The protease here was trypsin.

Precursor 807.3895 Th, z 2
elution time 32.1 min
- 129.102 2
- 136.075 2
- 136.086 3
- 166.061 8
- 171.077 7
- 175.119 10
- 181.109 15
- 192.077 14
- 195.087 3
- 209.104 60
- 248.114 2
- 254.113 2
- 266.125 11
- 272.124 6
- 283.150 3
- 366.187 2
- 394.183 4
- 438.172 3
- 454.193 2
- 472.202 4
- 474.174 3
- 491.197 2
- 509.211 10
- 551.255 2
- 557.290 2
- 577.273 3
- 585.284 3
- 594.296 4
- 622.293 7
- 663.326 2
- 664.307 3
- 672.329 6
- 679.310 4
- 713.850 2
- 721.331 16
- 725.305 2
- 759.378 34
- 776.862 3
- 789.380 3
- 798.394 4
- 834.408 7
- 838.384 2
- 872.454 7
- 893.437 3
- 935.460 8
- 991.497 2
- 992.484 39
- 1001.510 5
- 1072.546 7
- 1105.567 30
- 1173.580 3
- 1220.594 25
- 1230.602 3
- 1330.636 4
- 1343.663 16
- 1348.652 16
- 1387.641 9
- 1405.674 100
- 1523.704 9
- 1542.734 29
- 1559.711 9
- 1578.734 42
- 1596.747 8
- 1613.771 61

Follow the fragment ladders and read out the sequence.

Precursor m/z 807.3895 at 2+ works out to 1612.764 Da neutral mass.

y ions read from the C-terminal end; the starting point is water plus a proton (19.018):
y1 175.119: +156.101 = R
y? 577.273: +402.154 = a gap (residues unknown)
y? 664.307: +87.034 = S
y? 721.331: +57.024 = G
y? 834.408: +113.077 = L/I
y? 935.460: +101.052 = T
y? 992.484: +57.024 = G
y? 1105.567: +113.083 = L/I
y? 1220.594: +115.027 = D
y? 1348.652: +128.058 = Q
y? 1405.674: +57.022 = G
y? 1542.734: +137.060 = H
From the last y ion up to MH+: 71.04 = A

Reading the b ions from the N-terminus, with a proton (1.007) as the start:
b2 209.104: +208.097 = a gap consistent with A + H
b3 266.125: +57.021 = G
b4 394.183: +128.058 = Q
b5 509.211: +115.028 = D
b6 622.293: +113.082 = L/I
b7 679.310: +57.017 = G

Result: AHGQDLGTLGS[gap 402.154]R, incomplete where a mass is shown. L = Leu or Ile.

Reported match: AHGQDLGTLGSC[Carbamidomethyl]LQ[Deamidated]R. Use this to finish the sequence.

402.154 Da is C[Carbamidomethyl]LQ[Deamidated], whose residues add up to 402.157.
The whole peptide comes to 1612.763 Da, against 1612.764 measured.

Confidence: confident
Matched peaks: y1 175.119, a2 181.109, internal HG 195.087, b2 209.104, b3-H2O 248.114, b3 266.125, a4 366.187, b4 394.183, internal HGQD 438.172, b5-H2O 491.197, b5 509.211, y4 577.273, a6 594.296, b6 622.293, y5 664.307, b7 679.310, y6 721.331, y7 834.408, y8 935.460, y9 992.484, y10 1105.567, y11 1220.594, y12-H2O 1330.636, y12 1348.652, y13 1405.674, y14 1542.734, precursor 1613.771